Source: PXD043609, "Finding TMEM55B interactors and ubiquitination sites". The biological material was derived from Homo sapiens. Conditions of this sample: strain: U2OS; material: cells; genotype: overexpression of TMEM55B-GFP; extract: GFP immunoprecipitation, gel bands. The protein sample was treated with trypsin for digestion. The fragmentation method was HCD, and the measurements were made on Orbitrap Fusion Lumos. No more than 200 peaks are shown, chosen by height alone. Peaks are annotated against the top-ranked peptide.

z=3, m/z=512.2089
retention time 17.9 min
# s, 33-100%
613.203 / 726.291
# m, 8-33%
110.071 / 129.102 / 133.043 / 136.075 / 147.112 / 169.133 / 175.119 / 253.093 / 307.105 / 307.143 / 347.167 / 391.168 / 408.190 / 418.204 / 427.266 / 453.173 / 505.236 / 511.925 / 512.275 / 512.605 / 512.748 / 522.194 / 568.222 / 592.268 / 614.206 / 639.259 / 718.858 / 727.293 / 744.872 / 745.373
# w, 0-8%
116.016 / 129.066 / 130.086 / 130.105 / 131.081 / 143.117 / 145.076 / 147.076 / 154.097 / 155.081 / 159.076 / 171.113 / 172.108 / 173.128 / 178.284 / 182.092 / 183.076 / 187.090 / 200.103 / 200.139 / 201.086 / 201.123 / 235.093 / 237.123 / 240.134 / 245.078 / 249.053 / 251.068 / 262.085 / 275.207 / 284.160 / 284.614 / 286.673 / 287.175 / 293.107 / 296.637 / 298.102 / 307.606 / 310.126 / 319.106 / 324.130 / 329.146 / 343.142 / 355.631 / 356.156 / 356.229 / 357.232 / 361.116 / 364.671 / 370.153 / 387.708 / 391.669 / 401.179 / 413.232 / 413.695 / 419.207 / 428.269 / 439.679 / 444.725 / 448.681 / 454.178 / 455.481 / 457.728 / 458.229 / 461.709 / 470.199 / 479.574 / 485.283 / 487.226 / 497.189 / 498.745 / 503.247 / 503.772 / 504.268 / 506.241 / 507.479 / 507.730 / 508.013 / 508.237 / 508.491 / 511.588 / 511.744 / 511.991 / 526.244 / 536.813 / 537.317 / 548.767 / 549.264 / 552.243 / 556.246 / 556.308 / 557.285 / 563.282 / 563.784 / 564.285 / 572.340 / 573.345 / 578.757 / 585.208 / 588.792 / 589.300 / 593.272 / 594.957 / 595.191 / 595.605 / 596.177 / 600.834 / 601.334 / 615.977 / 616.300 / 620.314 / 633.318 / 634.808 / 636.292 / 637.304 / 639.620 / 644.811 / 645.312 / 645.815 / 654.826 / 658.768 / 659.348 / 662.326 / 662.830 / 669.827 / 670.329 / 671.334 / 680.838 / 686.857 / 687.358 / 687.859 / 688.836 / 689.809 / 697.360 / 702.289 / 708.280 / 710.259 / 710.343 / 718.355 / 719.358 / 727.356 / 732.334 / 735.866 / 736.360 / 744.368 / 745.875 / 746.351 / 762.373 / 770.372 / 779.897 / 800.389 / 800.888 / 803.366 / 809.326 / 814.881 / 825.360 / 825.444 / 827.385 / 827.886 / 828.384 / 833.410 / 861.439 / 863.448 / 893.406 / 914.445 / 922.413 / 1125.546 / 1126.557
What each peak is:
y(1) +K	147.112
y(2) +C[Carbamidomethyl]	307.143
y(3) +T	408.190
y(4) +C[Carbamidomethyl]	568.222
y(4)^2	284.614
y(5) +A	639.259
y(6) +S	726.291
y(7) +V	825.360
y(8) +P	922.413
y(8)^2	461.709
b(2) +DH	253.093
b(3) +A	324.130
b(4) +E	453.173
b(5) +C[Carbamidomethyl]	613.203
b(5)^2	307.105
b(6) +P	710.259
b(6)^2	355.631
b(7) +V	809.326
b(8)^2 +S	448.681
y(1)-18	129.102
y(1)-17	130.086
y(3)-17	391.168
y(6)-18	708.280
b(5)-18	595.191
b(5)-18^2	298.102
b(8)-18^2	439.679
a(5)	585.208
internal SA-28	131.081
internal SA	159.076
internal AE-18	183.076
internal AE	201.086
internal C[Carbamidomethyl]T	262.085
internal PVS	284.160
internal SAC[Carbamidomethyl]	319.106
internal AEC[Carbamidomethyl]	361.116
Imm-H	110.071
Imm-C(cam)	133.043
y(1)-18 M+1	130.105
b(5)^2 M+1	307.606
b(4) M+1	454.178
b(5) M+1	614.206
y(6) M+1	727.293
Top candidate: DHAEC[Carbamidomethyl]PVSAC[Carbamidomethyl]TC[Carbamidomethyl]K (high)
Molecular formula: C59H95N19O23S3 | Calculated monoisotopic mass: 1533.6010 Da | Precursor error: +2.5 ppm | Explained intensity: 39% | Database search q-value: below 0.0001 | From protein: GATOR2 complex protein MIOS (MIOS, Q9NXC5) | Protein positions: 845-857 | Organism: Homo sapiens | Order taken from the database: D1-H2